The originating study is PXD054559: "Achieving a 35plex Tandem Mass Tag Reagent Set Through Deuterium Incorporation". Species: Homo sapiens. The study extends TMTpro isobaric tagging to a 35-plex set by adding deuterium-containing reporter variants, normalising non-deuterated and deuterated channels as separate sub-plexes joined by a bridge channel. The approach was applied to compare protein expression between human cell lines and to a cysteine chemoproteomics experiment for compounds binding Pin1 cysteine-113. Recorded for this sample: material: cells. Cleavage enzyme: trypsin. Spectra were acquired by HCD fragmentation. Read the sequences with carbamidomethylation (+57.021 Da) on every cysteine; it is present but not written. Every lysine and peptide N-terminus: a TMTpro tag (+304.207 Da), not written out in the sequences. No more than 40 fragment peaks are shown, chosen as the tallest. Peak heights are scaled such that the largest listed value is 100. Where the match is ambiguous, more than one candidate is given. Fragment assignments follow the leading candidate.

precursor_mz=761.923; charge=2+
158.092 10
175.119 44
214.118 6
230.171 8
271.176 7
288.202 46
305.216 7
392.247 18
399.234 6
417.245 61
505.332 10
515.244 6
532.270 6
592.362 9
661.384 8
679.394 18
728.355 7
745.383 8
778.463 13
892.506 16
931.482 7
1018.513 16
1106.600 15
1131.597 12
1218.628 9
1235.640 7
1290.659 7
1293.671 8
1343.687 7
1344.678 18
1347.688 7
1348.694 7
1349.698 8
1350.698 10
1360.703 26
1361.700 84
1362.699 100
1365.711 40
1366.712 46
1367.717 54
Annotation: {"y1": 175.119, "y2": 288.202, "y3": 417.245, "y4": 532.270, "y6": 745.383, "y8": 931.482, "y9": 1018.513, "y10": 1131.597, "b1": 392.247, "b2": 505.332, "b3": 592.362, "b4": 679.394, "b5": 778.463, "b6": 892.506, "b8": 1106.600, "b9": 1235.640, "y1-NH3": 158.092, "y2-NH3": 271.176, "y3-H2O": 399.234, "y4-NH3": 515.244, "y6-NH3": 728.355, "b4-H2O": 661.384, "int. VN": 214.118, "intact tag": 305.216}
Assignment: SISSVNVDELR
Estimated confidence: very high, 99%
Molecular formula: C58[13C]7H112N16[15N]2O23; Calculated mass: 1521.8323 Da; Residues whose order the peaks leave open: none